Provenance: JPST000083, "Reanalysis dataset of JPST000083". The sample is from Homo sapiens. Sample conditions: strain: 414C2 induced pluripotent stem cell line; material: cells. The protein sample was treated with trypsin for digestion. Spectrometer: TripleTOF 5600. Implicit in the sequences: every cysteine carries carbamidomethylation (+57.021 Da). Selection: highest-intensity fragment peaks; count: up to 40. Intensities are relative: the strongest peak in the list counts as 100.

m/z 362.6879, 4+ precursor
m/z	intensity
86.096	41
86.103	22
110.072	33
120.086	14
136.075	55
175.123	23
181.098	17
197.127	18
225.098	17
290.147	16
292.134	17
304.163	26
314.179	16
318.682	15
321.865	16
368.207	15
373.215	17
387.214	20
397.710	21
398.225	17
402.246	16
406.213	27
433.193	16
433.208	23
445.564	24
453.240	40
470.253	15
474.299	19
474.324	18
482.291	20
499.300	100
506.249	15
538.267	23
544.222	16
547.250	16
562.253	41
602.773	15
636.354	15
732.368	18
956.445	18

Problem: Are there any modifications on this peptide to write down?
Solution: No, none to report.

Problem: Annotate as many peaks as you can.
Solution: {"86.10": "imm L/I", "562.25": "y4", "110.07": "imm H", "304.16": "y2", "445.56": "y11^3", "175.12": "y1", "433.21": "y3", "387.21": "b7^2", "732.37": "y6", "956.45": "y8", "547.25": "y9^2", "602.77": "y10-NH3^2"}

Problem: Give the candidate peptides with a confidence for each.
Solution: ILQHSHGIEEER, firm, 99%